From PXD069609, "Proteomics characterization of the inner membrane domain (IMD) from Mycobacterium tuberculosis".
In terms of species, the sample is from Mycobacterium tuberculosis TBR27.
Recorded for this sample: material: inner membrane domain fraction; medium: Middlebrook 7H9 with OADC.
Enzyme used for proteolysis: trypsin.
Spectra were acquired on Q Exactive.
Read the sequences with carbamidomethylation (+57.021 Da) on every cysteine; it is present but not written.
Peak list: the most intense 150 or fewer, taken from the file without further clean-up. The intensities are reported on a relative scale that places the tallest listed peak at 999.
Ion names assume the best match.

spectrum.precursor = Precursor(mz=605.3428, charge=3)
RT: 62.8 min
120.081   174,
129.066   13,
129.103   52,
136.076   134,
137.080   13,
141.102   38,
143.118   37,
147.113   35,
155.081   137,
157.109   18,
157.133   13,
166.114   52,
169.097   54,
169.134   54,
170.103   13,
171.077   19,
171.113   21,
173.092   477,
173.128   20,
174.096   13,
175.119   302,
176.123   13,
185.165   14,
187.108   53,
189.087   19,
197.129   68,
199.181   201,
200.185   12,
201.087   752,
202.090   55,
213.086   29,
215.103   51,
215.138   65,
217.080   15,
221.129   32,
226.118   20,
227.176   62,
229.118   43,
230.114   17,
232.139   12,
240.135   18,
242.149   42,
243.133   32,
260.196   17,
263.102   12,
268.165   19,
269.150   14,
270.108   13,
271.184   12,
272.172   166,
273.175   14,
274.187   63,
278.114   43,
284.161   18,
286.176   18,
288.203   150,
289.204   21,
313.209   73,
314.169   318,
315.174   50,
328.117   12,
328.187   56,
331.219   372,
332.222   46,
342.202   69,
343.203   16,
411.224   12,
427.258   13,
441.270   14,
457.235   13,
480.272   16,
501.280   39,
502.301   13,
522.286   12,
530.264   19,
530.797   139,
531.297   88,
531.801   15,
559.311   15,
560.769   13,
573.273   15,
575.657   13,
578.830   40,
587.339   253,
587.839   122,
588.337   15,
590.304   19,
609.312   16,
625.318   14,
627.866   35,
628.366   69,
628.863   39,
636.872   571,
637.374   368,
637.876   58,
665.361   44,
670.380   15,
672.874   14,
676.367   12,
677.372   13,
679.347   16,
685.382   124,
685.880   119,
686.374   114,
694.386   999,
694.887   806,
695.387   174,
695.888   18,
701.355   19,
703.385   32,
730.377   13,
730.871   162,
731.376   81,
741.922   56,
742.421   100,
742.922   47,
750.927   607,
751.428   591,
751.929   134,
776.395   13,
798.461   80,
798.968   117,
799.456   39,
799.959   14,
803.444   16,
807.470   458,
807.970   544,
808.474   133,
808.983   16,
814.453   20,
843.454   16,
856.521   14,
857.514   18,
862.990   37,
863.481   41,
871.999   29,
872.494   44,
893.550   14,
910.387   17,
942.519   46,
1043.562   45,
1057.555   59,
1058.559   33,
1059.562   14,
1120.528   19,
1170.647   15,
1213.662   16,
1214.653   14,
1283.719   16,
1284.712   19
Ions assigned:
y1	175.119
y2	331.219
y2++	166.114
y5	590.304
y6	703.385
y8++	480.272
y9++	530.797
y10++	587.339
y11++	636.872
y12++	694.386
y13++	750.927
y14++	807.470
y15++	871.999
b2	201.087
b3	314.169
b4	427.258
y1-H2O	157.109
y2-H2O	313.209
y5-NH3	573.273
y7-NH3	814.453
y8-NH3	942.519
y9-NH3	1043.562
y9-NH3++	522.286
y10-NH3++	578.830
y11-H2O++	627.866
y13-H2O++	741.922
y14-H2O++	798.461
y15-H2O++	862.990
a2	173.092
a3	286.176
internal LG-CO	143.118
internal LG	171.113
internal DV-CO	187.108
internal LT-H2O	197.129
internal LI-CO	199.181
internal DV	215.103
internal LT	215.138
internal LI	227.176
internal ID	229.118
internal TQ	230.114
internal EL	243.133
internal IDV	328.187
internal LID	342.202
internal LTQ	343.203
internal LIDV	441.270
a2 isotope	174.096
y1 isotope	176.123
internal LI-CO isotope	200.185
b2 isotope	202.090
b3 isotope	315.174
y2 isotope	332.222
y9++ isotope	531.297
y9++ 2nd isotope	531.801
y10++ isotope	587.839
y10++ 2nd isotope	588.337
y11++ isotope	637.374
y11++ 2nd isotope	637.876
y12++ isotope	694.887
y12++ 2nd isotope	695.387
y12++ 3rd isotope	695.888
y13-H2O++ isotope	742.421
y13-H2O++ 2nd isotope	742.922
y13++ isotope	751.428
y13++ 2nd isotope	751.929
y14-H2O++ isotope	798.968
y14-H2O++ 2nd isotope	799.456
y14-H2O++ 3rd isotope	799.959
y14++ isotope	807.970
y14++ 2nd isotope	808.474
y14++ 3rd isotope	808.983
y15-H2O++ isotope	863.481
y15++ isotope	872.494
Candidate peptides: {"AELIDVLTQKLGSDRR": "very high"}
Chemical formula: C77H136N24O26 | Theoretical neutral mass: 1813.0058 Da | Precursor error: +0.4 ppm | Share of listed intensity explained: 78% | Bond coverage: 12 of 15 | Protein match: DNA-binding protein HupB (hupB, P9WMK7) | Protein positions: 6-21 | Species: Mycobacterium tuberculosis | Neutral mass: 1813.007 Da | Residues whose order the peaks leave open: Q9-K10, G12-D14